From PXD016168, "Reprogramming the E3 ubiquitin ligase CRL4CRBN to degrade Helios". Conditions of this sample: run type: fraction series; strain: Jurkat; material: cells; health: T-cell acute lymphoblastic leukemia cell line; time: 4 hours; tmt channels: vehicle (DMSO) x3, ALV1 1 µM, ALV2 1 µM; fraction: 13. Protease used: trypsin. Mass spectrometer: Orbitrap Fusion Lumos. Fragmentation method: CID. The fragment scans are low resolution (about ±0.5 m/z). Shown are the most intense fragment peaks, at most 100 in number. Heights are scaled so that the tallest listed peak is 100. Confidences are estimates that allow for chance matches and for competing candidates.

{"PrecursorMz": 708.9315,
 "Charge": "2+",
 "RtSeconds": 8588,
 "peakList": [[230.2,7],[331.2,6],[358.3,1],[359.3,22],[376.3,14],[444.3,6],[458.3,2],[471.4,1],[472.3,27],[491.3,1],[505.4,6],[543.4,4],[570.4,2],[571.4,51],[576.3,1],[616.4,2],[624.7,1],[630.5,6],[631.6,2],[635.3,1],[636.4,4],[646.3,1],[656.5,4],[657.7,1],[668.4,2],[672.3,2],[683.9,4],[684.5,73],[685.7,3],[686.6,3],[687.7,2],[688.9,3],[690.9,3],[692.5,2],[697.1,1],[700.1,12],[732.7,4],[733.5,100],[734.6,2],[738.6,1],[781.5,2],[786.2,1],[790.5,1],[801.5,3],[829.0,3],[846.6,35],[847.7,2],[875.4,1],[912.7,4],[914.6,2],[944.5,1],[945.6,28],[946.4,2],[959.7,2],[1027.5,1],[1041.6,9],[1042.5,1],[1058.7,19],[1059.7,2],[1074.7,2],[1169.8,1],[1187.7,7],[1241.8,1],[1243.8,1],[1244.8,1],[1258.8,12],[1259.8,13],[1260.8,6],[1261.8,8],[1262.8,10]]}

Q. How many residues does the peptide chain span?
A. Length: 8 residues.

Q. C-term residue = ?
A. Lysine, symbol K.

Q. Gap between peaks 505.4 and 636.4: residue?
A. They sit 131.0 apart, and that matches methionine (M) (residue mass 131.0).

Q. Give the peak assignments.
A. 376.3 = y1 +K[+229.1629], 505.4 = y2 +E, 636.4 = y3 +M, 733.5 = y4 +P, 846.6 = y5 +L, 945.6 = y6 +V, 1058.7 = y7 +I, 359.3 = b1 +[+229.1629]-E, 472.3 = b2 +I, 571.4 = b3 +V, 684.5 = b4 +L, 912.7 = b6 +PM, 1041.6 = b7 +E, 331.2 = a1, 444.3 = a2, 543.4 = a3, 656.5 = a4, 700.1 = parent-H2O^2+, 685.7 = b4 13C, 734.6 = y4 13C, 847.7 = y5 13C, 1042.5 = b7 13C, 1059.7 = y7 13C

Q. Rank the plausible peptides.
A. [+229.1629]-EIVLPMEK[+229.1629] [very strong]

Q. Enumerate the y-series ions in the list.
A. y1, y2, y3, y4, y5, y6 and y7.

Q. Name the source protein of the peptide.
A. Rab GTPase-binding effector protein 2 (RABEP2, Q9H5N1), residues 154 to 161.